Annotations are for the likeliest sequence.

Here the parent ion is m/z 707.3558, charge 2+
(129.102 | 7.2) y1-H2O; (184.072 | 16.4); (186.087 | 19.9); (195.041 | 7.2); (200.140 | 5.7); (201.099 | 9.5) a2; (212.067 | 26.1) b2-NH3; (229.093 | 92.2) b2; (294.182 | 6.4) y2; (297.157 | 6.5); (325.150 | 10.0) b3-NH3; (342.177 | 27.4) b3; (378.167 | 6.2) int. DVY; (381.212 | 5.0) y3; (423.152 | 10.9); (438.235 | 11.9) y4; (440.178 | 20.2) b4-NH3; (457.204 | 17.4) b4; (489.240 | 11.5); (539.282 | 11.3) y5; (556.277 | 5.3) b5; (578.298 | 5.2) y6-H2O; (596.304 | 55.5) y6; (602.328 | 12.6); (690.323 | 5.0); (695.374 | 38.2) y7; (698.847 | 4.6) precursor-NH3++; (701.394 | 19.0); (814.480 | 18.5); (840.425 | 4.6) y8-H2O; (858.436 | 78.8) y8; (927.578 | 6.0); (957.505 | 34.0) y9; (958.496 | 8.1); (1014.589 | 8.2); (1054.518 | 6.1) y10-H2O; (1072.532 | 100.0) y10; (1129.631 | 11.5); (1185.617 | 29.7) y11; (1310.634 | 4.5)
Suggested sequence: NNIDVYVGTGSFK
Reliability: very high
Next best: none
Modifications: none; Elemental formula: C63H96N16O21; Explained intensity: 78%; Bond coverage: 10 of 12; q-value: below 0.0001; Measured neutral mass: 1412.697 Da; Residues whose order the peaks leave open: F12-K13
Another precursor seems to contribute: ANVDSLIVINNNK, 2+, precursor 707.39. Ions: b2 186.087, y4 489.240, y5 602.328, y6 701.394, y7 814.480, y9 1014.589

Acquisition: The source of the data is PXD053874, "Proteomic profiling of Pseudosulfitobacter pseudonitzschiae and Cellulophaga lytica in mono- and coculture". Species listed for the study: Cellulophaga lytica and Pseudosulfitobacter pseudonitzschiae. The protein sample was treated with trypsin for digestion. Fragment spectra were generated by HCD and measured on Orbitrap Exploris 480.